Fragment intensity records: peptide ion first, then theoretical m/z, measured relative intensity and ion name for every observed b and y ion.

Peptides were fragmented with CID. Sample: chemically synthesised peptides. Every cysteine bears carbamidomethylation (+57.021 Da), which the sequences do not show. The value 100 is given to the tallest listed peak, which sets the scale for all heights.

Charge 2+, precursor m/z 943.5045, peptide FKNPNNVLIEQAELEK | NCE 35
276.155 [6](y2)  276.171 [6](b2)  389.239 [9](y3)  390.214 [27](b3)  464.256 [1](b8++)  480.256 [1](y8++)  487.266 [1](b4)  518.282 [6](y4)
520.798 [1](b9++)  585.319 [1](b10++)  586.332 [1](y10++)  589.319 [10](y5)  601.309 [3](b5)  643.354 [1](y11++)  649.349 [1](b11++)  700.375 [13](y12++)
715.352 [5](b6)  717.378 [16](y6)  748.901 [12](y13++)  749.388 [14](b13++)  805.923 [16](y14++)  805.930 [16](b14++)  814.421 [20](b7)  846.420 [50](y7)
870.452 [15](b15++)  927.505 [12](b8)  959.504 [33](y8)  1040.589 [20](b9)  1072.589 [73](y9)  1169.631 [10](b10)  1171.657 [21](y10)  1285.700 [14](y11)
1297.690 [5](b11)  1368.727 [5](b12)  1399.743 [6](y12)  1496.796 [100](y13)  1497.770 [100](b13)  1610.838 [36](y14)  1610.854 [36](b14)  1739.896 [3](b15)

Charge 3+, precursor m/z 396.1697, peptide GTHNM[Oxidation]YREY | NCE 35
159.076 [3](b2)  182.081 [37](y1)  205.593 [1](b4++)  234.116 [2](y3++)  279.110 [11](b5++)  296.135 [3](b3)  311.124 [3](y2)  315.648 [5](y4++)
360.642 [10](b6++)  389.165 [6](y5++)  410.178 [5](b4)  438.693 [14](b7++)  446.187 [9](y6++)  467.225 [35](y3)  503.214 [100](b8++)  514.716 [18](y7++)
557.214 [2](b5)  565.240 [5](y8++)  630.288 [30](y4)  720.277 [1](b6)  777.324 [1](y5)  891.367 [1](y6)

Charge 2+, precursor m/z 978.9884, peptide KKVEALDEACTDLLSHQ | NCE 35
284.135 [2](y2)  356.266 [4](b3)  371.167 [12](y3)  457.253 [1](b8++)  484.251 [6](y4)  485.308 [7](b4)  487.224 [1](y8++)  556.345 [9](b5)
587.264 [1](y10++)  597.336 [21](y5)  623.311 [1](b11++)  644.777 [1](y11++)  669.429 [20](b6)  680.824 [1](b12++)  701.319 [2](y12++)  712.362 [6](y6)
737.366 [1](b13++)  784.456 [46](b7)  793.908 [2](b14++)  801.359 [5](y14++)  813.410 [16](y7)  837.424 [2](b15++)  850.893 [8](y15++)  905.954 [100](b16++)
913.499 [21](b8)  914.941 [60](y16++)  973.441 [1](y8)  984.536 [4](b9)  1044.478 [26](y9)  1144.567 [7](b10)  1173.521 [50](y10)  1245.614 [6](b11)
1288.547 [36](y11)  1360.641 [32](b12)  1401.631 [17](y12)  1472.669 [20](y13)  1473.725 [22](b13)  1586.809 [29](b14)  1601.711 [13](y14)  1673.841 [19](b15)
1700.780 [12](y15)  1810.900 [2](b16)  1828.875 [1](y16)

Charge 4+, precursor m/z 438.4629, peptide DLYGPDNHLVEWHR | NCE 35
175.119 [1](y1)  229.118 [24](b2)  249.632 [2](y3++)  280.489 [1](y6+++)  312.178 [1](y2)  314.154 [1](y4++)  326.175 [1](y7+++)  363.688 [1](y5++)
364.190 [6](y8+++)  392.182 [6](b3)  402.532 [1](y9+++)  420.230 [2](y6++)  449.203 [2](b4)  453.890 [100](y11+++)  488.759 [1](y7++)  498.257 [1](y3)
513.238 [1](b9++)  526.244 [1](b13+++)  545.781 [2](y8++)  545.939 [2](y13+++)  546.256 [2](b5)  562.772 [1](b10++)  603.294 [2](y9++)  627.293 [3](b11++)
627.300 [3](y4)  651.821 [5](y10++)  661.283 [1](b6)  680.331 [2](y11++)  720.333 [2](b12++)  726.368 [1](y5)  775.326 [1](b7)  839.452 [1](y6)
1025.469 [1](b9)  1124.537 [1](b10)

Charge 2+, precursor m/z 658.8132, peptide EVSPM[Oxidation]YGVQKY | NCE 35
229.118 [4](b2)  310.176 [25](y2)  316.150 [4](b3)  379.198 [1](y6++)  413.203 [3](b4)  438.235 [18](y3)  452.715 [2](y7++)  501.242 [100](y8++)
537.303 [6](y4)  544.758 [92](y9++)  560.238 [3](b5)  568.276 [5](b10++)  594.292 [24](y10++)  594.325 [24](y5)  723.302 [4](b6)  757.388 [19](y6)
780.323 [2](b7)  879.392 [9](b8)  904.423 [2](y7)  1001.476 [32](y8)  1007.450 [15](b9)  1088.508 [28](y9)  1135.545 [2](b10)  1187.577 [1](y10)

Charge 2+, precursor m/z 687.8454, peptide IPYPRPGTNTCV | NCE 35
211.144 [4](b2)  278.117 [5](y2)  362.711 [1](b6++)  374.207 [10](b3)  379.165 [3](y3)  391.221 [1](b7++)  452.719 [1](y8++)  471.260 [2](b4)
493.208 [2](y4)  501.245 [11](y9++)  549.291 [4](b10++)  582.777 [21](y10++)  594.255 [2](y5)  627.361 [12](b5)  629.306 [22](b11++)  631.303 [100](y11++)
651.277 [5](y6)  724.414 [1](b6)  748.329 [11](y7)  781.436 [2](b7)  882.483 [3](b8)  904.431 [3](y8)  996.526 [4](b9)  1001.483 [61](y9)
1097.574 [8](b10)  1164.547 [19](y10)  1257.604 [1](b11)  1261.599 [4](y11)

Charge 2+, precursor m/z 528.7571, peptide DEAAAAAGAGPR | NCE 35
175.119 [3](y1)  245.077 [25](b2)  272.172 [28](y2)  300.167 [2](y7++)  316.114 [39](b3)  329.193 [83](y3)  371.204 [1](y9++)  387.151 [48](b4)
400.230 [26](y4)  406.722 [13](y10++)  457.252 [100](y5)  458.188 [67](b5)  471.244 [1](y11++)  599.326 [79](y7)  600.262 [90](b7)  657.284 [19](b8)
670.363 [82](y8)  728.321 [64](b9)  741.400 [33](y9)  785.342 [26](b10)  812.437 [24](y10)  882.395 [1](b11)

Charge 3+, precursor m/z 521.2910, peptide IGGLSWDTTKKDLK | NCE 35
147.113 [1](y1)  171.113 [4](b2)  188.116 [1](y3++)  228.134 [5](b3)  252.163 [1](y4++)  260.197 [18](y2)  316.211 [1](y5++)  341.218 [3](b4)
366.734 [1](y6++)  375.224 [1](y3)  417.258 [4](y7++)  428.250 [1](b5)  474.772 [1](y8++)  503.319 [3](y4)  530.277 [1](b10++)  567.811 [9](y9++)
594.325 [1](b11++)  611.327 [27](y10++)  614.330 [1](b6)  631.414 [1](y5)  651.838 [47](b12++)  667.869 [4](y11++)  696.380 [91](y12++)  708.380 [2](b13++)
724.891 [100](y13++)  729.357 [2](b7)  732.461 [1](y6)  830.404 [1](b8)  833.509 [1](y7)  931.452 [1](b9)  948.536 [1](y8)  1059.547 [1](b10)
1134.615 [1](y9)  1221.647 [1](y10)  1302.669 [1](b12)

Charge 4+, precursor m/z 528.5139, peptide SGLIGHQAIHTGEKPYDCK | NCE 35
258.145 [13](b3)  270.799 [1](y6+++)  283.158 [1](b6++)  293.121 [1](y4++)  307.143 [21](y2)  332.820 [1](y8+++)  341.647 [9](y5++)  347.188 [1](b7++)
366.503 [1](y9+++)  371.229 [3](b4)  372.537 [1](b11+++)  391.544 [1](b12+++)  405.694 [1](y6++)  412.189 [7](y10+++)  422.170 [3](y3)  428.250 [2](b5)
434.558 [1](b13+++)  439.248 [1](b9++)  449.884 [2](y11+++)  470.216 [2](y7++)  473.563 [2](y12+++)  477.256 [3](b14+++)  498.726 [6](y8++)  507.778 [10](b10++)
516.249 [7](y13+++)  549.250 [12](y9++)  558.301 [2](b11++)  563.962 [4](b16+++)  565.309 [2](b6)  585.234 [2](y4)  586.812 [3](b12++)  602.304 [50](b17+++)
617.780 [7](y10++)  618.637 [100](y16+++)  655.648 [4](b18+++)  656.332 [21](y17+++)  675.339 [13](y18+++)  682.286 [5](y5)  693.368 [2](b7)  709.840 [3](y12++)
715.381 [8](b14++)  763.907 [1](b15++)  764.405 [4](b8)  773.870 [4](y13++)  810.381 [1](y6)  870.910 [1](y15++)  877.489 [3](b9)  902.952 [1](b17++)
927.452 [1](y16++)  983.994 [1](y17++)  996.445 [1](y8)  1012.505 [1](y18++)  1014.548 [1](b10)  1097.493 [1](y9)  1301.660 [1](b13)

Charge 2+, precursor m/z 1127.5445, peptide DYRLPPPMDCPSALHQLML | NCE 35
376.226 [1](y3)  435.199 [9](b3)  504.285 [2](y4)  505.279 [1](y9++)  543.258 [1](b9++)  548.283 [16](b4)  585.294 [2](y10++)  623.273 [3](b10++)
641.344 [11](y5)  645.336 [5](b5)  708.328 [1](y12++)  715.316 [2](b12++)  742.388 [4](b6)  750.834 [1](b13++)  754.428 [4](y6)  805.380 [1](y14++)
807.376 [4](b14++)  825.465 [3](y7)  839.441 [1](b7)  853.907 [2](y15++)  875.906 [20](b15++)  910.449 [2](y16++)  912.497 [3](y8)  939.935 [32](b16++)
970.482 [16](b8)  988.499 [20](y17++)  996.477 [91](b17++)  1009.550 [7](y9)  1061.997 [96](b18++)  1070.031 [100](y18++)  1085.508 [59](b9)  1169.581 [29](y10)
1245.539 [8](b10)  1284.608 [3](y11)  1342.592 [1](b11)  1415.648 [1](y12)  1429.624 [3](b12)  1500.661 [7](b13)  1512.701 [4](y13)  1609.754 [6](y14)
1613.745 [16](b14)  1706.806 [24](y15)  1750.804 [7](b15)  1819.890 [3](y16)  1878.863 [1](b16)  1975.991 [1](y17)

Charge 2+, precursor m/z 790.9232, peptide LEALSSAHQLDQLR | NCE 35
243.134 [9](b2)  288.203 [4](y2)  314.171 [19](b3)  405.211 [1](b8++)  416.262 [49](y3)  427.255 [3](b4)  455.249 [10](y7++)  469.241 [2](b9++)
490.767 [2](y8++)  514.287 [4](b5)  531.289 [26](y4)  534.283 [6](y9++)  577.799 [31](y10++)  583.296 [4](b11++)  601.319 [2](b6)  634.341 [28](y11++)
644.373 [41](y5)  647.325 [1](b12++)  669.860 [61](y12++)  672.356 [4](b7)  703.867 [1](b13++)  734.381 [9](y13++)  772.431 [65](y6)  809.415 [16](b8)
909.490 [100](y7)  937.474 [22](b9)  980.527 [42](y8)  1050.558 [19](b10)  1067.559 [55](y9)  1154.591 [70](y10)  1165.585 [46](b11)  1267.675 [7](y11)
1293.643 [6](b12)  1338.712 [8](y12)  1406.727 [10](b13)  1467.755 [1](y13)

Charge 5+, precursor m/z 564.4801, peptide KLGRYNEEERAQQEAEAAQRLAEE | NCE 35
228.158 [2](b4++)  242.186 [5](b2)  277.103 [63](y2)  309.166 [1](y5++)  348.140 [26](y3)  366.711 [2](b6++)  373.196 [16](y6++)  408.714 [26](y7++)
425.886 [3](b10+++)  431.233 [2](b7++)  444.233 [19](y8++)  449.565 [4](b11+++)  455.309 [2](b4)  461.224 [40](y4)  492.251 [3](b12+++)  495.754 [6](b8++)
508.754 [11](y9++)  577.952 [35](b14+++)  601.631 [94](b15+++)  608.794 [17](y11++)  617.325 [47](y5)  653.312 [10](y17+++)  672.823 [9](y12++)  692.003 [56](b18+++)
696.326 [25](y18+++)  732.415 [12](b6)  734.340 [13](y19+++)  734.689 [13](b19+++)  745.384 [100](y6)  772.371 [40](y14++)  786.723 [27](b20+++)  788.695 [4](y20+++)
816.421 [18](y7)  824.418 [66](b21+++)  840.729 [1](y21+++)  848.097 [45](b22+++)  859.736 [2](y22+++)  861.458 [1](b7)  866.424 [5](b14++)  887.458 [7](y8)
891.111 [1](b23+++)  897.430 [1](y23+++)  901.943 [8](b15++)  966.464 [16](b16++)  979.464 [1](y17++)  990.500 [1](b8)  1001.982 [6](b17++)  1016.501 [1](y9)
1037.501 [1](b18++)  1087.538 [1](y10)  1182.539 [1](y20++)  1271.641 [1](b22++)  1344.639 [1](y12)

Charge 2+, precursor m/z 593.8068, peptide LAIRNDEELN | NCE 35
185.128 [2](b2)  246.145 [6](y2)  284.682 [1](b5++)  298.213 [2](b3)  342.195 [1](b6++)  375.187 [3](y3)  406.717 [2](b7++)  445.204 [1](y7++)
454.314 [6](b4)  471.238 [53](b8++)  501.746 [3](y8++)  504.230 [2](y4)  527.780 [100](b9++)  537.265 [4](y9++)  568.357 [4](b5)  619.257 [1](y5)
683.383 [6](b6)  733.300 [2](y6)  812.426 [14](b7)  889.401 [3](y7)  941.469 [54](b8)  1002.485 [3](y8)  1054.553 [30](b9)  1073.522 [1](y9)

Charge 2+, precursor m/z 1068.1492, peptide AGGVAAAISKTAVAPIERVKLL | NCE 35
356.193 [3](b5)  373.281 [2](y3)  427.230 [10](b6)  464.267 [1](b11++)  472.349 [2](y4)  498.267 [18](b7)  549.319 [1](b13++)  611.351 [20](b8)
628.450 [13](y5)  633.364 [1](b15++)  655.414 [1](y12++)  698.383 [9](b9)  719.461 [1](y13++)  754.428 [3](b17++)  757.493 [8](y6)  762.977 [3](y14++)
819.519 [4](y15++)  826.478 [6](b10)  832.478 [4](b18++)  855.038 [8](y16++)  870.577 [3](y7)  882.012 [7](b19++)  890.556 [9](y17++)  926.075 [9](y18++)
927.526 [19](b11)  946.060 [69](b20++)  967.630 [100](y8)  975.609 [4](y19++)  998.563 [15](b12)  1002.602 [65](b21++)  1004.120 [11](y20++)  1032.631 [5](y21++)
1038.667 [87](y9)  1097.631 [23](b13)  1137.735 [37](y10)  1168.668 [25](b14)  1208.772 [46](y11)  1265.721 [2](b15)  1309.820 [88](y12)  1378.805 [3](b16)
1437.915 [29](y13)  1507.848 [10](b17)  1524.947 [66](y14)  1638.031 [21](y15)  1663.949 [2](b18)  1709.068 [12](y16)  1763.017 [4](b19)  1780.105 [4](y17)
1851.143 [2](y18)